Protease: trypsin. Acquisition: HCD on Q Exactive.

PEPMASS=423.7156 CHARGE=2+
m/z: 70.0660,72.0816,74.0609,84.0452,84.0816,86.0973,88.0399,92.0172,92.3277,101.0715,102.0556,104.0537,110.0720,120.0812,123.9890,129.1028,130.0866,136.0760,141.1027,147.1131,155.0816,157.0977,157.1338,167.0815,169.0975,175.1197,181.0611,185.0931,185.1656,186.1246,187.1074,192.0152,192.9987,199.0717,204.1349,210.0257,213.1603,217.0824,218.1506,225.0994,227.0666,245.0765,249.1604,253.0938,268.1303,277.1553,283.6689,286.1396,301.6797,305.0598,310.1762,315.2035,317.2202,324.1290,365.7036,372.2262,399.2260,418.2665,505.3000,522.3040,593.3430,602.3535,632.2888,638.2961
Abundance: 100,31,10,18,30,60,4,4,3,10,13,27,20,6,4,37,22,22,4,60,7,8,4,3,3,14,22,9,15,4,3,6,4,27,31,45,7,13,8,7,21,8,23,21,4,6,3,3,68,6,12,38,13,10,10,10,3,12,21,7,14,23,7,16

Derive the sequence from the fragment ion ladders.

Precursor (2+) at m/z 423.7156: neutral mass 845.417 Da.

y series read C-terminus first; origin at water plus a proton (19.018):
y1 147.1131: +128.0953 = K
y2 204.1349: +57.0218 = G
y3 317.2202: +113.0853 = L/I
y4 418.2665: +101.0463 = T
y5 505.3000: +87.0335 = S
y6 602.3535: +97.0535 = P
The gap from the last y ion to the whole peptide (MH+) is 244.07, which corresponds to possibly D + E, or M(+15.99) + P (order not shown)

Putting the steps together: [244.07 Da]PSTLGK. This is not a full sequence. L is written for L/I.

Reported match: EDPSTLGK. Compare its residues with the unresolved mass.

The gap of 244.07 is ED, calculated 244.070.
Total: 845.413 Da calculated, 845.417 Da from the precursor.

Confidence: confident
Explained peaks:
  70.0660 Imm-P
  301.6797 y6++
  86.0973 Imm-L/I
  147.1131 y1
  129.1028 y1-H2O
  204.1349 y2
  84.0816 Imm-K-NH3
  602.3535 y6
  130.0866 y1-NH3
  505.3000 y5
  227.0666 b2-H2O
  84.0452 Imm-E-H2O
  102.0556 a1
  217.0824 a2
  317.2202 y3
  418.2665 y4
  74.0609 Imm-T
  185.0931 internal PS
  157.0977 internal PS-CO
  245.0765 b2
  88.0399 Imm-D
  268.1303 internal PST-H2O
  186.1246 y2-H2O
  286.1396 internal PST
  167.0815 internal PS-H2O
  399.2260 internal PSTL
  187.1074 y2-NH3